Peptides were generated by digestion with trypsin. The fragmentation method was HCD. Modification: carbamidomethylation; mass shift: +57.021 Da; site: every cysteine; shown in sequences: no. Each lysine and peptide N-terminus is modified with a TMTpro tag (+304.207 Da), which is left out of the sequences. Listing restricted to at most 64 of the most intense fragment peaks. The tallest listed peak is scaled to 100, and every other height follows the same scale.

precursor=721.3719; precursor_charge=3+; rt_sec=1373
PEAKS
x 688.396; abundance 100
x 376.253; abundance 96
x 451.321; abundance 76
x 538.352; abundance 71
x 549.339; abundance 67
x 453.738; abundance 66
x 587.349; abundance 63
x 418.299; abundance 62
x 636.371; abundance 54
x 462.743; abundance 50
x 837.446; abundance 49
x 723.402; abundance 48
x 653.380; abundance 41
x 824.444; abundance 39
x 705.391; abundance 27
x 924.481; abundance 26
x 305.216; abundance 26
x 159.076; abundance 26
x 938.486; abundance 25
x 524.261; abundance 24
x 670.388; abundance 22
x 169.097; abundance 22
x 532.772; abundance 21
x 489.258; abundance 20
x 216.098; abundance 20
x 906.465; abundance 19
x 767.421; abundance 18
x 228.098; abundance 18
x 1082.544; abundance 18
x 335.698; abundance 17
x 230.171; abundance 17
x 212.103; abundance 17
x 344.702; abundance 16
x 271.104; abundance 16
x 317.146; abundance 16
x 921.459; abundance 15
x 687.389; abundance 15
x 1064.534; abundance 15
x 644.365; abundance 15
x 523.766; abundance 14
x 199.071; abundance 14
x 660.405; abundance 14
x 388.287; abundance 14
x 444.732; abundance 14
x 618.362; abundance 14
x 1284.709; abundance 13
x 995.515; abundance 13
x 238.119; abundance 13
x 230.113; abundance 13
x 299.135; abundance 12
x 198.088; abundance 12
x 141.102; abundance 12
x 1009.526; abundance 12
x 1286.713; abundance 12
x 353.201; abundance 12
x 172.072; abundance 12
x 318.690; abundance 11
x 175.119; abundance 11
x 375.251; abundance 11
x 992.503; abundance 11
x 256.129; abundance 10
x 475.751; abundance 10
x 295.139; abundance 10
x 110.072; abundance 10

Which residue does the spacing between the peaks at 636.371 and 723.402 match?
With a residue mass of 87.032, serine (S) matches the gap of 87.031.

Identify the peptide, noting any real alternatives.
IMSSNSASAANGNDSK - 99%

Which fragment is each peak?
{"451.321": "y_1", "538.352": "y_2", "653.380": "y_3", "767.421": "y_4", "824.444": "y_5", "938.486": "y_6", "1009.526": "y_7", "418.299": "b_1", "549.339": "b_2", "636.371": "b_3", "723.402": "b_4", "837.446": "b_5", "924.481": "b_6", "995.515": "b_7", "1082.544": "b_8", "921.459": "y_6-NH3", "992.503": "y_7-NH3", "618.362": "b_3-H2O", "705.391": "b_4-H2O", "906.465": "b_6-H2O", "1064.534": "b_8-H2O", "159.076": "int. SA", "172.072": "int. NG", "212.103": "int. ASA-H2O", "230.113": "int. ASA", "317.146": "int. SASA", "305.216": "intact tag"}

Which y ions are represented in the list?
y1, y2, y3, y4, y5, y6 and y7.

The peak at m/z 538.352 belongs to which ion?
The ion y_2 accounts for m/z 538.352: the last 2 residues (SK), charge 1+.

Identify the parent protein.
Polypyrimidine tract-binding protein 1 (PTBP1, P26599), residues 30 to 45.